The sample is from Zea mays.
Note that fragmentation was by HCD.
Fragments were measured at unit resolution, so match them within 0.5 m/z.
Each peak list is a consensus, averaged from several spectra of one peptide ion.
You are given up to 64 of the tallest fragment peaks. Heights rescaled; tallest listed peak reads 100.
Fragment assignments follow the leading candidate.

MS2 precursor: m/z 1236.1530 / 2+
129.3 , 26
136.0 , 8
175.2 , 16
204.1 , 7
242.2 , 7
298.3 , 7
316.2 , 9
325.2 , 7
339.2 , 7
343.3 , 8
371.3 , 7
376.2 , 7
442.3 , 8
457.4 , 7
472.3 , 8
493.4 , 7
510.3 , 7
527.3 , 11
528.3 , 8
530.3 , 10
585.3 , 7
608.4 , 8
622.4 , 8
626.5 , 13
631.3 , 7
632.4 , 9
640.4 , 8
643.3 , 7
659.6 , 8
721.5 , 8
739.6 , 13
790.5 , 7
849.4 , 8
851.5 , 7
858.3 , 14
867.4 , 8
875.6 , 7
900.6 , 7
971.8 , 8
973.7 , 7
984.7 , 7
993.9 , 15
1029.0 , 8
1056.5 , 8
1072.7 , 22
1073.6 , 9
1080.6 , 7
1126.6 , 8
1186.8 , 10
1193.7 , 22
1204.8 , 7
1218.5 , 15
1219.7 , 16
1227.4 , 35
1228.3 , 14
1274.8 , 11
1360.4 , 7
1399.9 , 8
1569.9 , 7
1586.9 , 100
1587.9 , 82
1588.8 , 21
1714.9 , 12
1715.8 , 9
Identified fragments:
y1	175.2
b3-H2O	298.3
b3	316.2
y4	530.3
b7-H2O	626.5
y5	659.6
b8-H2O	739.6
y15(2+)	858.3
b9-H2O	867.4
y7	900.6
y18-H2O(2+)	984.7
y18(2+)	993.9
y19(2+)	1029.0
y9	1072.7
y9 M+1	1073.6
y22(2+)	1186.8
precursor-H2O(2+)	1227.4
y11	1274.8
b14	1399.9
y14-NH3	1569.9
y14	1586.9
y14 M+1	1587.9
y15	1714.9
y15 M+1	1715.8
Proposed sequence: VESVAGTLKPSQSDTALQEILER
Match probability: 99%
Chemical formula: C105H179N29O39
Calculated mass: 2470.2915 Da
Explained intensity: 55%